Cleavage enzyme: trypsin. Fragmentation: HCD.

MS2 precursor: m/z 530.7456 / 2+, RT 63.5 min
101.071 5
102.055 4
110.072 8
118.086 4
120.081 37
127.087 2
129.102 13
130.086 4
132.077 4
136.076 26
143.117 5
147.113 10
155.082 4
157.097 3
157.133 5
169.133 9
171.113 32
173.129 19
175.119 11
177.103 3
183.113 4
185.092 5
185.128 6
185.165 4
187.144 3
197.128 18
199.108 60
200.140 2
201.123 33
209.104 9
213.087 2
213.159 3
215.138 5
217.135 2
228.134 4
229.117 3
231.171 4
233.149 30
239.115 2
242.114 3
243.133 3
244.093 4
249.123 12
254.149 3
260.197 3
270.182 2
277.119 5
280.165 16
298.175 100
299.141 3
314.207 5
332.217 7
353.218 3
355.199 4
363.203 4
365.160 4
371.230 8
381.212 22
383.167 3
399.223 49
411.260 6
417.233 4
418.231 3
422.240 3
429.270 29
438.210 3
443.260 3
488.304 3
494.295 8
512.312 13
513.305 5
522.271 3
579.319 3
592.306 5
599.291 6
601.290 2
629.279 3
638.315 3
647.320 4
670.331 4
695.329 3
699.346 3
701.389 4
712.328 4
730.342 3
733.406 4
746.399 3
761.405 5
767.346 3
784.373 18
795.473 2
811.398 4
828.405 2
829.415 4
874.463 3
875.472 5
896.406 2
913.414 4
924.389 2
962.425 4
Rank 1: FENAYNFR
Confidence: high, 90%
Modifications: none
Precursor error: -0.7 ppm
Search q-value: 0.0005
Organism: Candida albicans
Neutral mass: 1059.477 Da
Ion assignments:
y1 175.119
y4 599.291
y5 670.331
y6 784.373
y7 913.414
b2 277.119
y6-NH3 767.346
a2 249.123
Imm-E 102.055
Imm-F 120.081
Imm-Y 136.076